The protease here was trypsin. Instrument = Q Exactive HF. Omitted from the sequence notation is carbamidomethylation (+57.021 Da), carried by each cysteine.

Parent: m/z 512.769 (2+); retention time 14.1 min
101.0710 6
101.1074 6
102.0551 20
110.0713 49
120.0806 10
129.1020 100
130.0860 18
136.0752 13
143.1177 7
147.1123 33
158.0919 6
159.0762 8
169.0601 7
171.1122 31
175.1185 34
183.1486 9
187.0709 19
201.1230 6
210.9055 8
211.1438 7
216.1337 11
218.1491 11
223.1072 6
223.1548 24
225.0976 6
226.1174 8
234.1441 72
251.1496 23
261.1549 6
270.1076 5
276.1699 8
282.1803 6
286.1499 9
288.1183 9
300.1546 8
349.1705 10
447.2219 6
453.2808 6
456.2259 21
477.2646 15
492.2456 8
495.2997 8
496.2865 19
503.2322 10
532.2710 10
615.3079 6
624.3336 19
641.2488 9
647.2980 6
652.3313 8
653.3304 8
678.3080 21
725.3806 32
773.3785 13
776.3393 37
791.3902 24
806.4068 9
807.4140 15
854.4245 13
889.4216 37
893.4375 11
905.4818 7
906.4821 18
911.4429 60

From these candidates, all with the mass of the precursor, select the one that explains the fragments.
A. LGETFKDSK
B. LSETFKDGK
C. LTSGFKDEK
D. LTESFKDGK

The peptide is LGETFKDSK (A).

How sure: secure, 99%
Ion assignments:
y1 +K	147.1123
y2 +S	234.1441
y3 +D	349.1705
y4 +K	477.2646
y5 +F	624.3336
y6 +T	725.3806
y7 +E	854.4245
y8 +G	911.4429
y8^2	456.2259
b2 +LG	171.1122
b3 +E	300.1546
b7	791.3902
y1-H2O	129.1020
y1-NH3	130.0860
y2-H2O	216.1337
y8-H2O	893.4375
y8-H2O^2	447.2219
b7-H2O	773.3785
a2	143.1177
internal GET-H2O	270.1076
internal GET	288.1183
internal TFKD	492.2456
imm(K)	101.1074
imm(E)	102.0551
imm(F)	120.0806
Probably co-isolated: HLEDEVER/2 at m/z 513.75, with y1 175.1185, b2 251.1496, y4 532.2710, y5 647.2980, y6 776.3393, y7 889.4216